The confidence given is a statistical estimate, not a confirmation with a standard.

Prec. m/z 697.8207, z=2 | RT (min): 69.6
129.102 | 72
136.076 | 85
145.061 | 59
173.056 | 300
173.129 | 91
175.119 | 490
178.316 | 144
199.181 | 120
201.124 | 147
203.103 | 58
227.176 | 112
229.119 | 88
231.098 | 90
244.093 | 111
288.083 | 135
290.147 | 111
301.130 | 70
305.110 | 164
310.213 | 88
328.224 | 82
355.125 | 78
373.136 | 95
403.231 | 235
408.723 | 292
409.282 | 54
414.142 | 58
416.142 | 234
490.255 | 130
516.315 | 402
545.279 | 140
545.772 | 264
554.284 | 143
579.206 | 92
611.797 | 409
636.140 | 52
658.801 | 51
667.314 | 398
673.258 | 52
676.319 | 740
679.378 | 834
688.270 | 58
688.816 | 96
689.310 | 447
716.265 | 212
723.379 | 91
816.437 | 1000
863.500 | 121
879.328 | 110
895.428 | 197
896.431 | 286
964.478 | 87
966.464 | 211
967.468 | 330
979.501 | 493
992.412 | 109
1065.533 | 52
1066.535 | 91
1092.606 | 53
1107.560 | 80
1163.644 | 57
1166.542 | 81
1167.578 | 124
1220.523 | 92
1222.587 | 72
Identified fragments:
| m/z | ion |
|---|---|
| 816.437 | y6 |
| 679.378 | y5 |
| 979.501 | y7 |
| 175.119 | y1 |
| 689.310 | parent-NH3 2+ |
| 611.797 | y9 2+ |
| 516.315 | y4 |
| 173.056 | b1 |
| 408.723 | y6 2+ |
| 545.772 | y8-NH3 2+ |
| 403.231 | y3 |
| 416.142 | b3 |
| 716.265 | b5 |
| 201.124 | internal LD-CO |
| 554.284 | y8 2+ |
| 545.279 | y8-H2O 2+ |
| 288.083 | b2 |
| 490.255 | y7 2+ |
| 199.181 | internal LL-CO |
| 227.176 | internal LL |
| 290.147 | y2 |
| 244.093 | internal DQ |
| 879.328 | b6 |
| 992.412 | b7 |
| 688.816 | parent-H2O 2+ |
| 579.206 | b4 |
| 1220.523 | b9 |
| 229.119 | internal LD |
| 136.076 | immonium Y |
| 1107.560 | y8 |
| 1222.587 | y9 |
| 301.130 | internal YH |
| 145.061 | a1 |
| 688.270 | a5 |
Peptide candidates:
* (+43.01)-EDQYHYLLDR, fairly confident, 90%
Monoisotopic mass: 1393.6262 Da
Precursor error: +0.4 ppm
Cleavages seen: 9 of 9
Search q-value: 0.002
Source protein: Plasma serine protease inhibitor (SERPINA5, P05154)
Protein positions: 239-248
Organism: Homo sapiens

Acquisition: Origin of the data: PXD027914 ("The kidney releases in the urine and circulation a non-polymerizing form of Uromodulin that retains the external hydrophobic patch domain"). Organism of origin: Homo sapiens. Recorded for this sample: method: Orbitrap Fusion Lumos, trypsin digest, EThcD. Enzyme: trypsin. The fragments were produced by HCD.